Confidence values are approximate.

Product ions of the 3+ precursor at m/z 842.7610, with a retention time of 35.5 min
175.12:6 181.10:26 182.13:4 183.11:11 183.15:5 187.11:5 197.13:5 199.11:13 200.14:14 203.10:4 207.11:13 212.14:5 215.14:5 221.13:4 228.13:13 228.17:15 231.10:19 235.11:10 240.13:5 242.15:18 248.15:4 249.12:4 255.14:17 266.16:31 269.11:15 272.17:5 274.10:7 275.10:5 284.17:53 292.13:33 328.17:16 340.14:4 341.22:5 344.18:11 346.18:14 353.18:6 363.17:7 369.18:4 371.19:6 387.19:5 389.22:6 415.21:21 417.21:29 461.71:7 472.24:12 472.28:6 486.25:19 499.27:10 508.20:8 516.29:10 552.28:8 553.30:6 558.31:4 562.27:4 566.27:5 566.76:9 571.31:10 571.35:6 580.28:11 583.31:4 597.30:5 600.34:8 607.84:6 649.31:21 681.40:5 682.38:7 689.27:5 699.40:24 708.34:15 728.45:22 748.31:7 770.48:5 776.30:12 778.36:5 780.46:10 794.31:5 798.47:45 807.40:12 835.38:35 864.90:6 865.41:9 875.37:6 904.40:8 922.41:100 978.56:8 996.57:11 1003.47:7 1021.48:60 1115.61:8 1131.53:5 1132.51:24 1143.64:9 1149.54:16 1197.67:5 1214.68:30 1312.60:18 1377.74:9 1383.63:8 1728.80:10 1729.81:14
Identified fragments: 284.17: y2, 415.21: y3, 486.25: y4, 649.31: y5, 778.36: y6, 835.38: y7, 922.41: y8, 461.71: y8^2+, 1021.48: y9, 1149.54: y10, 1312.60: y11, 1383.63: y12, 1728.80: y15, 864.90: y15^2+, 228.17: b2, 571.35: b5, 699.40: b6, 798.47: b7, 996.57: b9, 1143.64: b10, 1214.68: b11, 607.84: b11^2+, 1377.74: b12, 266.16: y2-H2O, 904.40: y8-H2O, 1003.47: y9-H2O, 1131.53: y10-H2O, 1132.51: y10-NH3, 566.27: y10-H2O^2+, 566.76: y10-NH3^2+, 681.40: b6-H2O, 682.38: b6-NH3, 780.46: b7-H2O, 978.56: b9-H2O, 770.48: a7, 181.10: internal PT-H2O, 187.11: internal VS, 197.13: internal VP, 199.11: internal PT, 200.14: internal QV-CO, 203.10: internal TE-CO, 207.11: internal AY-CO, 221.13: internal TF-CO, 228.13: internal QV, 231.10: internal TE, 235.11: internal AY, 242.15: internal LQ, 249.12: internal TF, 269.11: internal MH, 274.10: internal SGE, 292.13: internal YQ, 328.17: internal PTF-H2O, 340.14: internal AMH, 341.22: internal LQV, 344.18: internal TEL, 346.18: internal PTF, 353.18: internal ELQ-H2O, 363.17: internal AYQ, 371.19: internal ELQ, 417.21: internal PTFA, 472.24: internal TELQ, 472.28: internal KTEL, 580.28: internal PTFAY, 708.34: internal PTFAYQ, 865.41: y15^2+ M+1, 1729.81: y15 M+1
Likeliest peptide: VKTELQVPTFAYQVSGEYAMHK (almost certain, 99%)
Molecular formula: C115H176N28O34S
Calculated monoisotopic mass: 2525.2624 Da
Precursor mass error: -0.5 ppm
Backbone bonds with an ion: 16 of 21
Source protein: Delta-aminolevulinic acid dehydratase (hemB, B6EHB2)
Position in protein: 271-292
Measured neutral mass: 2525.261 Da

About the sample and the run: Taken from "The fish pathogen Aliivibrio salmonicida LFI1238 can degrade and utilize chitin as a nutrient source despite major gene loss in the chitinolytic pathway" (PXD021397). Origin (species): Aliivibrio salmonicida LFI1238. Sample conditions: strain: LFI1238; medium: minimal medium with 1% beta-chitin as sole carbon source; time: mid-exponential phase. The digest was prepared with trypsin. Recorded with HCD fragmentation (instrument: Q Exactive).